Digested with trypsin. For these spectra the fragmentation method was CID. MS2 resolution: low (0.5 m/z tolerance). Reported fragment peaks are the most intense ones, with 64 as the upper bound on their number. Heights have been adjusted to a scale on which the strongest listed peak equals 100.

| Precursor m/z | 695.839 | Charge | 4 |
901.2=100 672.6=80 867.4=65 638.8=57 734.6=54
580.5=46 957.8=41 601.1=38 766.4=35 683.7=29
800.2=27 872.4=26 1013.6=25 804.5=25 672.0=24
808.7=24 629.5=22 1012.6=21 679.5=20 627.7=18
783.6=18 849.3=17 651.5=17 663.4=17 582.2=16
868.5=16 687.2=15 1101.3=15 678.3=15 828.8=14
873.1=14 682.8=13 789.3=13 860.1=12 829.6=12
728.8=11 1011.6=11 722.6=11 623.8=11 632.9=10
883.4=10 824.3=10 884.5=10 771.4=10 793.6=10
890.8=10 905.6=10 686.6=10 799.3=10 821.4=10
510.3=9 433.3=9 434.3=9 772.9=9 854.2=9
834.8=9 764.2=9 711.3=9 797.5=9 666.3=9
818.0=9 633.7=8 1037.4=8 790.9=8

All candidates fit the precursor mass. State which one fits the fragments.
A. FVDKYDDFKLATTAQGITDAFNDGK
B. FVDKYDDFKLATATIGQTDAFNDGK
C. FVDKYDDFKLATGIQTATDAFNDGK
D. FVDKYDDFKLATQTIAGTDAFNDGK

A, that is, FVDKYDDFKLATTAQGITDAFNDGK. The number of matched b and y ions is 26 for A, 20 for B, 19 for C and 19 for D.

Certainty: 99%
Fragment ions: 901.2 b16²⁺; 867.4 y8; 638.8 b17³⁺; 734.6 b20³⁺; 580.5 y5; 957.8 b17²⁺; 601.1 b16³⁺; 766.4 y7; 672.0 b11²⁺ or y19³⁺; 808.7 b14²⁺; 651.5 y6; 868.5 y8 M+1; 1101.3 b20²⁺; 722.6 b12²⁺; 883.4 b7; 433.3 y4